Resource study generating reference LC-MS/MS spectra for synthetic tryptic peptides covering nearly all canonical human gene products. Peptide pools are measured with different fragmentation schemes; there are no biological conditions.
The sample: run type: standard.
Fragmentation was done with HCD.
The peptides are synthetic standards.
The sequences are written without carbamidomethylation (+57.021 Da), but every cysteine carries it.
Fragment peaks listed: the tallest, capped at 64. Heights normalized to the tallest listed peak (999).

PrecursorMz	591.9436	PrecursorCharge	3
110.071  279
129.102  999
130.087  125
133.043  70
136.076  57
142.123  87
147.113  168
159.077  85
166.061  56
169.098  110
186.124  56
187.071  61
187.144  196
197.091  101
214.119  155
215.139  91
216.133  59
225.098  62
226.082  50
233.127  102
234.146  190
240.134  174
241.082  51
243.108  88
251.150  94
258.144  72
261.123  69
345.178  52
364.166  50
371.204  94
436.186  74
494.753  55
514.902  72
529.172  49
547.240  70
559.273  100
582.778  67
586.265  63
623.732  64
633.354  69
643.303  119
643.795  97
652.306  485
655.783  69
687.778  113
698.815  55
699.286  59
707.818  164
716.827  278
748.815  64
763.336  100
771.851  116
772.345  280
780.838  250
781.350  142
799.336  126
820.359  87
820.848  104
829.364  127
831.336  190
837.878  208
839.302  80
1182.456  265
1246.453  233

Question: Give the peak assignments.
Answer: 147.113 -> y1+ +K, 234.146 -> y2+ +S, 371.204 -> y3+ +H, 494.753 -> y8++, 559.273 -> y9++ +E, 652.306 -> y11++ +GE, 716.827 -> y12++ +E, 837.878 -> y14++ +NQ, 214.119 -> b2+ +VN, 129.102 -> y1-H2O+, 130.087 -> y1-NH3+, 216.133 -> y2-H2O+, 643.303 -> y11-H2O++, 643.795 -> y11-NH3++, 707.818 -> y12-H2O++, 771.851 -> y13-H2O++, 772.345 -> y13-NH3++, 829.364 -> y14-NH3++, 197.091 -> b2-NH3+, 186.124 -> a2+, 586.265 -> parent-NH3+++, 110.071 -> immonium H

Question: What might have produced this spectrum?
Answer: VNQEGEEDRFQAHSK - confident

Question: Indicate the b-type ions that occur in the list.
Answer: b2.